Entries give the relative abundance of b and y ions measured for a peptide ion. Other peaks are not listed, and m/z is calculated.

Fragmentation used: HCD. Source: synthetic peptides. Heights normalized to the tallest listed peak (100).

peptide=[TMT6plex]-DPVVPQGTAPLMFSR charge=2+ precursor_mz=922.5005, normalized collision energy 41
175.119;12 (y1)
262.151;4 (y2)
345.197;100 (b1)
409.219;6 (y3)
442.250;33 (b2)
540.260;3 (y4)
541.318;72 (b3)
554.284;2 (y10++)
640.387;52 (b4)
653.344;2 (y5)
750.397;23 (y6)
821.434;11 (y7)
865.498;3 (b6)
922.482;11 (y8)
979.503;16 (y9)
1023.567;3 (b8)
1094.604;4 (b9)
1107.562;7 (y10)
1204.614;88 (y11)
1303.683;14 (y12)
1402.751;3 (y13)
1499.804;59 (y14)

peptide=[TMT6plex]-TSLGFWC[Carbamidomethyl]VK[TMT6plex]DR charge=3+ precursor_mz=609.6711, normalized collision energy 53
175.119;100 (y1)
290.146;6 (y2)
331.218;24 (b1)
418.250;35 (b2)
531.334;15 (b3)
588.355;34 (b4)
735.424;9 (b5)
906.503;1 (y5)

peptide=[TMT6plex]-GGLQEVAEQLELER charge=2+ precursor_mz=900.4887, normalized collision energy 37
175.119;98 (y1)
287.192;22 (b1)
304.162;10 (y2)
344.213;33 (b2)
417.246;44 (y3)
457.297;40 (b3)
546.288;12 (y4)
585.356;47 (b4)
659.372;12 (y5)
714.398;100 (b5)
787.431;34 (y6)
813.467;70 (b6)
884.504;45 (b7)
916.473;12 (y7)
987.511;40 (y8)
1013.547;51 (b8)
1086.579;38 (y9)
1141.605;37 (b9)
1215.622;26 (y10)
1254.689;14 (b10)
1343.680;20 (y11)
1383.732;20 (b11)
1456.764;10 (y12)
1496.816;5 (b12)
1513.786;12 (y13)
1625.858;18 (b13)

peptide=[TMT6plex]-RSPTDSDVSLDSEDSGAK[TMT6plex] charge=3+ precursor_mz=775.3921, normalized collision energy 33
376.276;22 (y1)
386.271;3 (b1)
393.719;74 (b5++)
437.235;2 (b6++)
447.313;13 (y2)
461.738;2 (y7++)
473.303;2 (b2)
494.749;93 (b7++)
504.334;33 (y3)
544.283;20 (b8++)
575.793;1 (y9++)
587.799;38 (b9++)
591.366;49 (y4)
644.341;18 (b10++)
701.854;100 (b11++)
706.393;39 (y5)
745.370;17 (b12++)
786.431;9 (b5)
809.892;24 (b13++)
835.436;14 (y6)
867.405;39 (b14++)
910.921;9 (b15++)
922.468;32 (y7)
939.432;4 (b16++)
974.950;3 (b17++)
988.490;7 (b7)
1037.495;19 (y8)
1087.558;4 (b8)
1150.579;4 (y9)
1174.590;3 (b9)
1237.611;5 (y10)
1287.674;2 (b10)
1336.679;5 (y11)
1402.701;3 (b11)
1538.738;4 (y13)

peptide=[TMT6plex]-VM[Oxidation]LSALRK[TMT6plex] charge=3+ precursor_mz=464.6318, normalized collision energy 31
329.239;36 (b1)
358.753;27 (y4++)
376.276;100 (y1)
402.269;9 (y5++)
458.811;18 (y6++)
476.274;27 (b2)
508.810;9 (b7++)
532.328;9 (y7++)
589.358;18 (b3)
676.390;18 (b4)
747.427;27 (b5)